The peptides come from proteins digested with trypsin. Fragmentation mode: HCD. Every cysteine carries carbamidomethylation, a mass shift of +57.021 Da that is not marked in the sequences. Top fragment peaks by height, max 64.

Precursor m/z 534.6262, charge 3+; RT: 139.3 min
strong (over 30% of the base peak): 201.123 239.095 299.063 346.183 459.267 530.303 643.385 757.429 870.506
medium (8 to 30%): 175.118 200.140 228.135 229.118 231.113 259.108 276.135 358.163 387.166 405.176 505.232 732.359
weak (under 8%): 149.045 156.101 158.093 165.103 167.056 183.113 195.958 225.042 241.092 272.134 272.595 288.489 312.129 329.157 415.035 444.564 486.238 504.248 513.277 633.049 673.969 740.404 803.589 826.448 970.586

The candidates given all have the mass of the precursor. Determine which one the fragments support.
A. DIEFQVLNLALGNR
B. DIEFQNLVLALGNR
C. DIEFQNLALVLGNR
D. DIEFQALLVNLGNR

A (DIEFQVLNLALGNR). Looking at matched b and y ions, we get 11 for A, 8 for B, 6 for C and 6 for D.

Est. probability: 99%
Fragment ions:
- y1, 175.118
- y3, 346.183
- y4, 459.267
- y5, 530.303
- y6, 643.385
- y7, 757.429
- y8, 870.506
- b2, 229.118
- b3, 358.163
- b4, 505.232
- b6, 732.359
- y1-NH3, 158.093
- y2-NH3, 272.134
- y3-NH3, 329.157
- y5-NH3, 513.277
- y7-NH3, 740.404
- a2, 201.123
- int(QV-CO), 200.140
- int(QV), 228.135
- int(FQ), 276.135
- int(EFQ-H2O), 387.166
- int(EFQ), 405.176
- int(EFQV), 504.248